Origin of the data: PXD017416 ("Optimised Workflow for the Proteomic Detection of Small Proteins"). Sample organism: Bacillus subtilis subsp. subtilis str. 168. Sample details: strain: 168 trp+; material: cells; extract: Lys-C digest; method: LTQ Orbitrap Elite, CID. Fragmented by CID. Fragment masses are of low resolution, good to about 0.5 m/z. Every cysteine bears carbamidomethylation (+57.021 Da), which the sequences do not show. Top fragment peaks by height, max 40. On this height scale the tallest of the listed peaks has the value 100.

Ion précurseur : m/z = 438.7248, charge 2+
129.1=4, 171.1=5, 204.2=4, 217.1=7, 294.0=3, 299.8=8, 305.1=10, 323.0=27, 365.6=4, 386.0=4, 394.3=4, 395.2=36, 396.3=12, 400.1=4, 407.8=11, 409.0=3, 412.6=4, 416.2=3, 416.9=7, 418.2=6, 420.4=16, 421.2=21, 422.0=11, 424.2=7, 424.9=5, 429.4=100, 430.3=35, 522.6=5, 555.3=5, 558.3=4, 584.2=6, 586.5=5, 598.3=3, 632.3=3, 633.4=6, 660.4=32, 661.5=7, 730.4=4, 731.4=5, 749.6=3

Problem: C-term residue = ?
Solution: Lysine [K].

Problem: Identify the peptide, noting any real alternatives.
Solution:
1) TDNQLTGK (0.98)

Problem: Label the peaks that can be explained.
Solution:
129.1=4 [y1-H2O+], 171.1=5 [?], 204.2=4 [y2+], 217.1=7 [b2+], 294.0=3 [?], 299.8=8 [?], 305.1=10 [y3+], 323.0=27 [?], 365.6=4 [?], 386.0=4 [?], 394.3=4 [?], 395.2=36 [?], 396.3=12 [?], 400.1=4 [?], 407.8=11 [?], 409.0=3 [?], 412.6=4 [?], 416.2=3 [?], 416.9=7 [?], 418.2=6 [y4+], 420.4=16 [?], 421.2=21 [?], 422.0=11 [?], 424.2=7 [?], 424.9=5 [?], 429.4=100 [p-H2O++], 430.3=35 [?], 522.6=5 [?], 555.3=5 [b5-NH3+], 558.3=4 [?], 584.2=6 [?], 586.5=5 [?], 598.3=3 [?], 632.3=3 [?], 633.4=6 [?], 660.4=32 [y6+], 661.5=7 [y6+ isotope], 730.4=4 [b7+], 731.4=5 [?], 749.6=3 [?]

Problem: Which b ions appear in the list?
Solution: b2 and b7.

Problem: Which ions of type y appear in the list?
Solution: y2, y3, y4 and y6.

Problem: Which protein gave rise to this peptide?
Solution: Aspartate carbamoyltransferase catalytic subunit (pyrB, P05654), residues 30 to 37.